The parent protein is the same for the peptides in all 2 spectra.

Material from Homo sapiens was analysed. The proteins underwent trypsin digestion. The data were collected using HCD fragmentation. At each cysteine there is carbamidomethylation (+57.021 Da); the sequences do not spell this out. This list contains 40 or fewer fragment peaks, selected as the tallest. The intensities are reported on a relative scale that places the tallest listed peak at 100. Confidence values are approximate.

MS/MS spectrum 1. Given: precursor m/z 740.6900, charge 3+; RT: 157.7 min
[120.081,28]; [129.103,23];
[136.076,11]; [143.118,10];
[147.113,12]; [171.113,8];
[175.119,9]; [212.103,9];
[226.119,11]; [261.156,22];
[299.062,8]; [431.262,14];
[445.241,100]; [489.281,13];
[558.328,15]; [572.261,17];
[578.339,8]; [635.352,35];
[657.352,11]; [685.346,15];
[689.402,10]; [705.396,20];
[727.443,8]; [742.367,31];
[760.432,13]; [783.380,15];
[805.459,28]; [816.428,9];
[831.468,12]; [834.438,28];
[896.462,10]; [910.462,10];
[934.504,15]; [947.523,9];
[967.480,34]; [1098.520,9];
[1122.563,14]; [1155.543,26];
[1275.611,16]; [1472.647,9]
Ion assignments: 147.113 y(1) +K, 261.156 y(2) +N, 431.262 y(4) +GI, 578.339 y(5) +F, 635.352 y(6) +G, 805.459 y(8) +GI, 934.504 y(9) +E, 1122.563 y(11) +GM, 572.261 b(6), 685.346 b(7) +I, 742.367 b(8) +G, 910.462 b(10) +PA, 967.480 b(11) +G, 1098.520 b(12) +M, 1155.543 b(13) +G, 1472.647 b(16) +MEG, 129.103 y(1)-H2O, 143.118 int. IG-CO, 171.113 int. IG, 226.119 int. GPA, 120.081 immonium F
Best hit: [Acetyl]-GIGMGNIGPAGMGMEGIGFGINK [very strong, 99%]

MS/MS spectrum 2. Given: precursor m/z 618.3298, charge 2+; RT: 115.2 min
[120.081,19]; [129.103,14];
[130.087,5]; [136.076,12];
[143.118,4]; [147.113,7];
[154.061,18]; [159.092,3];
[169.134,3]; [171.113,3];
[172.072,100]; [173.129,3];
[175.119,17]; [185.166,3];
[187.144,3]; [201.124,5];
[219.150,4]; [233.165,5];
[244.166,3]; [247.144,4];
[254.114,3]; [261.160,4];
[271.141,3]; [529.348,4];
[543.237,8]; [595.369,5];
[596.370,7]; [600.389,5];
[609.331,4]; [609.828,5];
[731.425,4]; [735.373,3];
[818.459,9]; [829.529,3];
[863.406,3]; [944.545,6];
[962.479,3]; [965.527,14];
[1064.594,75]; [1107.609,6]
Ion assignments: 175.119 y(1) +R, 529.348 y(5), 600.389 y(6) +A, 731.425 y(7) +M, 818.459 y(8) +S, 965.527 y(9) +F, 1064.594 y(10) +V, 863.406 b(8), 962.479 b(9) +V, 609.331 precursor-H2O++, 120.081 immonium F, 609.828 precursor-H2O++ isotope
Best hit: [Acetyl]-EVFSMAGVVVR [strong, 90%]

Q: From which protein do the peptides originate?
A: Heterogeneous nuclear ribonucleoprotein M (HNRNPM, P52272).

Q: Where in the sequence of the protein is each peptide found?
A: EVFSMAGVVVR (222-232), GIGMGNIGPAGMGMEGIGFGINK (323-345).

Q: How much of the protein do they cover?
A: They cover 34 of 730 residues (5%).